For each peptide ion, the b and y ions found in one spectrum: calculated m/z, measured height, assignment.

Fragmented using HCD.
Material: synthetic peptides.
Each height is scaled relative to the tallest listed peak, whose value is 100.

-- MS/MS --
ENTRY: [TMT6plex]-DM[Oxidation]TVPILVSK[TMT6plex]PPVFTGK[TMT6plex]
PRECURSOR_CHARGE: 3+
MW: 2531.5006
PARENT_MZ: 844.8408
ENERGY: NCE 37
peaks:
345.197|20 b1, 376.276|10 y1, 433.297|19 y2, 439.271|4 y6^2, 487.797|37 y7^2, 492.233|4 b2, 534.345|20 y3, 593.280|16 b3
666.426|9 y8^2, 681.413|31 y4, 692.349|29 b4, 709.942|14 y9^2, 759.476|9 y10^2, 779.968|20 b10^2, 780.482|18 y5, 789.401|2 b5
816.018|7 y11^2, 828.494|1 b11^2, 872.560|2 y12^2, 877.534|28 y6, 902.485|7 b6, 921.087|23 y13^2, 926.555|2 b13^2, 970.621|11 y14^2
974.587|100 y7, 1015.570|5 b7, 1021.145|2 y15^2, 1114.638|3 b8, 1201.670|1 b9, 1331.845|2 y8, 1418.877|5 y9, 1517.946|2 y10
1631.030|1 y11, 1841.167|2 y13

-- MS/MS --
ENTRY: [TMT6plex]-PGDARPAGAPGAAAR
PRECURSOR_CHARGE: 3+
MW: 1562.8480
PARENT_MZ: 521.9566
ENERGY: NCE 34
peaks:
175.119|6 y1, 271.656|2 y6^2, 363.708|12 b5^2, 419.730|3 y10^2, 497.781|1 y11^2, 499.271|45 b3, 511.783|2 b9^2, 533.299|100 y12^2
542.305|5 y6, 570.308|1 b4, 588.820|1 b11^2, 624.338|5 b12^2, 659.857|8 b13^2, 670.363|2 y8, 695.375|6 b14^2, 838.453|9 y10

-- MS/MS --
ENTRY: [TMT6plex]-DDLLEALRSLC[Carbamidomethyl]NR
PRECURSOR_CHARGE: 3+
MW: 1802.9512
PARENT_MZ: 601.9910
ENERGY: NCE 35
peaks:
175.119|30 y1, 289.162|6 y2, 345.197|13 b1, 403.208|4 y6^2, 449.193|15 y3, 459.751|4 y7^2, 460.224|56 b2, 495.269|100 y8^2
559.790|4 y9^2, 562.277|13 y4, 573.308|65 b3, 578.332|20 b8^2, 616.332|6 y10^2, 621.848|12 b9^2, 649.309|48 y5, 672.874|62 y11^2
678.390|18 b10^2, 686.392|41 b4, 730.388|30 y12^2, 758.406|18 b11^2, 815.435|79 b5, 886.472|21 b6, 999.556|3 b7

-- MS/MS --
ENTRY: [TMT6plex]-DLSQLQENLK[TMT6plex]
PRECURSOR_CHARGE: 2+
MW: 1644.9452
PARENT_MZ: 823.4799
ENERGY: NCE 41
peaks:
345.197|100 b1, 376.276|43 y1, 458.281|35 b2, 489.360|18 y2, 545.313|42 b3, 603.403|20 y3, 673.372|59 b4, 732.445|13 y4
786.456|25 b5, 860.504|10 y5, 914.514|15 b6, 973.588|7 y6, 1043.557|11 b7, 1101.646|2 y7, 1157.600|8 b8, 1188.679|3 y8
1270.684|1 b9, 1301.763|2 y9

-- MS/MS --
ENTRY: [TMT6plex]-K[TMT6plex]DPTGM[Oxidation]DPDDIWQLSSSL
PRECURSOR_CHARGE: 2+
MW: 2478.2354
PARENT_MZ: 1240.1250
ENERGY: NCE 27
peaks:
219.134|2 y2, 393.198|3 y4, 506.282|10 y5, 587.428|14 b1, 634.341|15 y6, 702.455|90 b2, 716.363|22 b9^2, 773.877|50 b10^2
820.420|14 y7, 830.419|37 b11^2, 900.555|6 b4, 923.458|35 b12^2, 933.504|5 y8, 957.577|4 b5, 987.488|100 b13^2, 1044.030|84 b14^2
1087.546|35 b15^2, 1104.612|6 b6, 1131.062|19 b16^2, 1174.578|23 b17^2, 1219.639|76 b7, 1260.611|32 y11, 1431.719|10 b9, 1546.746|9 b10
1659.830|9 b11, 1777.795|6 y16, 1845.909|4 b12

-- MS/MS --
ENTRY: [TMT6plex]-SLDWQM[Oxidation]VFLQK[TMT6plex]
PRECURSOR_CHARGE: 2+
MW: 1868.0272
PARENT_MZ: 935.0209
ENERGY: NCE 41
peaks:
317.202|29 b1, 376.276|29 y1, 430.286|15 b2, 504.334|21 y2, 545.313|100 b3, 617.418|15 y3, 731.393|16 b4, 764.487|17 y4
859.451|26 b5, 863.555|6 y5, 1006.487|3 b6

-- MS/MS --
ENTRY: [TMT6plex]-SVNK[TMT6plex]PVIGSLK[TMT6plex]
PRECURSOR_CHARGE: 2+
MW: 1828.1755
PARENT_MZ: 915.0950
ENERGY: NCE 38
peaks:
317.202|44 b1, 376.276|19 y1, 416.271|44 b2, 489.360|5 y2, 530.314|100 b3, 542.350|4 b6^2, 576.392|4 y3, 633.413|13 y4
650.442|3 y8^2, 707.463|4 y9^2, 746.497|5 y5, 756.997|3 y10^2, 845.566|2 y6, 887.571|17 b4, 942.619|24 y7, 984.624|2 b5
1083.693|4 b6, 1196.777|5 b7, 1253.798|2 b8, 1340.830|3 b9, 1413.919|2 y9, 1453.914|2 b10

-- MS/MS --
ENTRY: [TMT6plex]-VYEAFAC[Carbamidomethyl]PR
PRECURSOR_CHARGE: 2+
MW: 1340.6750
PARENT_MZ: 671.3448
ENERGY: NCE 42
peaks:
175.119|30 y1, 272.172|56 y2, 329.239|79 b1, 432.202|15 y3, 492.302|32 b2, 503.239|15 y4, 621.345|75 b3, 650.308|10 y5
692.382|100 b4, 721.345|43 y6, 839.450|48 b5, 850.388|14 y7, 910.487|21 b6, 1013.451|32 y8, 1070.518|1 b7

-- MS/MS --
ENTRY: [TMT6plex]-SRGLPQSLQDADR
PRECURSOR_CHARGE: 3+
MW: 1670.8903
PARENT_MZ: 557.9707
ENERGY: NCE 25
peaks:
175.119|51 y1, 237.155|2 b2^2, 265.666|2 b3^2, 302.638|1 y5^2, 322.208|4 b4^2, 359.180|1 y6^2, 361.183|51 y3, 370.734|2 b5^2
434.764|8 b6^2, 476.210|4 y4, 478.280|7 b7^2, 515.252|9 y9^2, 534.822|8 b8^2, 598.851|9 b9^2, 604.269|9 y5, 643.409|1 b4
656.365|100 b10^2, 691.883|6 b11^2, 717.353|3 y6, 749.397|96 b12^2, 804.385|9 y7, 1029.496|4 y9

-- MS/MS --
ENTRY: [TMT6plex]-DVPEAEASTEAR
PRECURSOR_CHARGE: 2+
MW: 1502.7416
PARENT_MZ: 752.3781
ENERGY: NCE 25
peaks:
175.119|16 y1, 246.156|63 y2, 345.197|44 b1, 375.199|2 y3, 444.266|94 b2, 476.246|1 y4, 530.749|2 y10^2, 541.318|3 b3
563.278|2 y5, 580.283|2 y11^2, 634.315|24 y6, 670.361|21 b4, 741.398|6 b5, 763.358|4 y7, 834.395|21 y8, 870.441|25 b6
941.478|9 b7, 963.438|3 y9, 1028.510|4 b8, 1060.491|100 y10, 1129.557|4 b9, 1159.559|27 y11, 1258.600|38 b10, 1329.637|9 b11

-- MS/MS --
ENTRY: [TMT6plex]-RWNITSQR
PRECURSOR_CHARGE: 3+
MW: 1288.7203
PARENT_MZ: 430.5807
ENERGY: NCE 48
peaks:
175.119|100 y1, 193.639|21 b1^2, 286.679|5 b2^2, 303.178|16 y2, 343.700|47 b3^2, 390.210|51 y3, 400.242|7 b4^2, 450.766|4 b5^2
491.257|55 y4, 572.351|6 b2, 604.341|12 y5, 686.394|9 b3, 718.384|9 y6, 904.464|6 y7

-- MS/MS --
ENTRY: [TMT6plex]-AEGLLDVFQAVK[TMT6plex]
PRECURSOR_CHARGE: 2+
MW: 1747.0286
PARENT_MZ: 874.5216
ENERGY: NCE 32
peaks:
301.207|25 b1, 376.276|78 y1, 430.250|41 b2, 475.344|32 y2, 487.271|15 b3, 546.381|35 y3, 600.355|41 b4, 674.440|27 y4
713.440|30 b5, 821.508|41 y5, 828.466|100 b6, 920.577|60 y6, 927.535|46 b7, 1035.604|35 y7, 1074.603|27 b8, 1148.688|23 y8
1202.662|26 b9, 1261.772|5 y9, 1273.699|28 b10, 1318.793|26 y10, 1372.767|29 b11, 1447.836|15 y11